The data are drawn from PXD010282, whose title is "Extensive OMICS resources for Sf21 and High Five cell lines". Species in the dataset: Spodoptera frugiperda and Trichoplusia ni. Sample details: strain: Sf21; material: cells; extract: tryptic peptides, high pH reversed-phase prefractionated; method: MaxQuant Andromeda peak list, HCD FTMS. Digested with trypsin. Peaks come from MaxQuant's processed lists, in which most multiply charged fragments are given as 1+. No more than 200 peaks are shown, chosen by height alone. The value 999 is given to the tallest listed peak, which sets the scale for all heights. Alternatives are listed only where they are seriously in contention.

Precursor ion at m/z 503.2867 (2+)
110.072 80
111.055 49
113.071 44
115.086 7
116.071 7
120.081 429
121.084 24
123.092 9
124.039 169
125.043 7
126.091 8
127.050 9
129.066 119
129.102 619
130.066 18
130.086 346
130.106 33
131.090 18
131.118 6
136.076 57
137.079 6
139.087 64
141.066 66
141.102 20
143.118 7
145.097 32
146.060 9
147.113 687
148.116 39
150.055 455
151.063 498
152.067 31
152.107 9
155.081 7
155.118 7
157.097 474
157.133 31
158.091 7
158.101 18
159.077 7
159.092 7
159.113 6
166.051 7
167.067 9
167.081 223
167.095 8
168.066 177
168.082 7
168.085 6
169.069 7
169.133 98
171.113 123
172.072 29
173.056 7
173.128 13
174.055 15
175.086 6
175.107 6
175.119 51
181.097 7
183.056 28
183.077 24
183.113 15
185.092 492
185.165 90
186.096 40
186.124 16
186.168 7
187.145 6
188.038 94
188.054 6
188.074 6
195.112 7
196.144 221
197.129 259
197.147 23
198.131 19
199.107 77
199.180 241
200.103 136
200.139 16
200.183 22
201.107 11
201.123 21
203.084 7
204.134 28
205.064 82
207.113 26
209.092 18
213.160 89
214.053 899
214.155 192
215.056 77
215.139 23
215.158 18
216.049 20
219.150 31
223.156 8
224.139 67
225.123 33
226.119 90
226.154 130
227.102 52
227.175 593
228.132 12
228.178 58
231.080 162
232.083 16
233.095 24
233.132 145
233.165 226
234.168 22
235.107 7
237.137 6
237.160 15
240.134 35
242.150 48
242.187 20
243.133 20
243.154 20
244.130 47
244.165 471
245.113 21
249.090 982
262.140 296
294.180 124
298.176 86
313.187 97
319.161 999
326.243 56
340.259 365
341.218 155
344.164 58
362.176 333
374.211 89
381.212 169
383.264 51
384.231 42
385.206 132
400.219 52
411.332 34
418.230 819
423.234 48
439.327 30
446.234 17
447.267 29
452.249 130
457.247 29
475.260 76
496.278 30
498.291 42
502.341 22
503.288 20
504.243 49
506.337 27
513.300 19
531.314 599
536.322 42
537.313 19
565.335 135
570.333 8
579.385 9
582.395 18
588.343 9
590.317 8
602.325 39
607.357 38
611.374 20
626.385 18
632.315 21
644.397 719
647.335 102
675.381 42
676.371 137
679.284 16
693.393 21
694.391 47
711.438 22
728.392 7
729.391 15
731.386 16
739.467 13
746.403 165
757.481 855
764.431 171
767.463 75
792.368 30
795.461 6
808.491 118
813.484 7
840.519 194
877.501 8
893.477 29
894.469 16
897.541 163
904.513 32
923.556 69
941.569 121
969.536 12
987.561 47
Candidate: TM[Oxidation]ILLVGDK
How sure: 0.99
Chemical formula: C44H80N10O14S
Theoretical neutral mass: 1004.5576 Da
Intensity explained: 45%
Bonds covered: 8 of 8
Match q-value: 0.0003
Precursor neutral mass: 1004.559 Da
Order taken from the database: none
Fragment assignments:
129.102	y1-18
130.086	y1-17
130.106	y1-18 13C
131.090	y1-17 13C
147.113	y1
148.116	y1 13C
185.092	b2-64
186.096	b2-64 13C
231.080	b2-18
232.083	b2-18 13C
244.130	y2-18
245.113	y2-17
249.090	b2
262.140	y2
298.176	b3-64
319.161	y3
326.243	int(LLV)
340.259	int(ILL)
344.164	b3-18
362.176	b3
374.211	int(M[Oxidation]IL)
383.264	int(LLVG)
385.206	int(LVGD)
400.219	y4-18
418.230	y4
439.327	int(ILLV)
457.247	b4-18
475.260	b4
503.288	parent(2+)
513.300	y5-18
531.314	y5
570.333	b5-18
588.343	b5
626.385	y6-18
644.397	y6
739.467	y7-18
757.481	y7
795.461	b8-64
840.519	y8-64
904.513	y8